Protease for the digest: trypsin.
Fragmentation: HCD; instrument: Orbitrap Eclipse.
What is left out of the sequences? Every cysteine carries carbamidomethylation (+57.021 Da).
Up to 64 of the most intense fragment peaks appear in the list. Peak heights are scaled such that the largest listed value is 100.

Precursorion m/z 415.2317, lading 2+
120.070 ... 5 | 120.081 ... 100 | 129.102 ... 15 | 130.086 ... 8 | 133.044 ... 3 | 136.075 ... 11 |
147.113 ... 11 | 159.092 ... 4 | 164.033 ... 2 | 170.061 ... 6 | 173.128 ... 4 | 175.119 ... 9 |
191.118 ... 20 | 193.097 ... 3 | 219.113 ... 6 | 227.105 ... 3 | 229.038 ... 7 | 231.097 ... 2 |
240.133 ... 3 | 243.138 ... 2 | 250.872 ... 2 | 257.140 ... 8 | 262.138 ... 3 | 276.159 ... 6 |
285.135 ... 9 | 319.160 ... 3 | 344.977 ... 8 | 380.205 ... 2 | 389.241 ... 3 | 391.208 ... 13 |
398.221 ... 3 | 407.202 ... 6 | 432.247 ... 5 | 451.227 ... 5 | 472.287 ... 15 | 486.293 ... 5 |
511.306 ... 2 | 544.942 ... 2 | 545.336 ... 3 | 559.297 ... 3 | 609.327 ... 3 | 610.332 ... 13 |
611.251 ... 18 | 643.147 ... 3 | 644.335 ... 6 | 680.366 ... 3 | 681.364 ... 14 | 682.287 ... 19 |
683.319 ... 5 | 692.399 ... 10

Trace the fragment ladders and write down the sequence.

A precursor at m/z 415.2317 with charge 2+ means a neutral mass of 828.449 Da.

y ions in order from the C-terminus, measured from water plus a proton (19.018):
y1 147.113: +128.095 = K
y2 276.159: +129.046 = E
y3 389.241: +113.082 = L/I
y? 545.336: +156.095 = maybe R, or G + V; order not shown
y? 692.399: +147.063 = F
Delta (MH+ - last y): 137.06 = H

What the steps support is HF<156.095>LEK; they leave the rest open. Mass does not tell L from I, so L stands for either.

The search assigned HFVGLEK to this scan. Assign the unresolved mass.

VG weighs 156.090, for the gap of 156.095.
The whole peptide comes to 828.449 Da, against 828.449 measured.

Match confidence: high
Annotation:
* 120.081 = immonium F
* 129.102 = y1-H2O+
* 130.086 = y1-NH3+
* 147.113 = y1+
* 257.140 = a2+
* 276.159 = y2+
* 285.135 = b2+
* 389.241 = y3+
* 545.336 = y5+
* 692.399 = y6+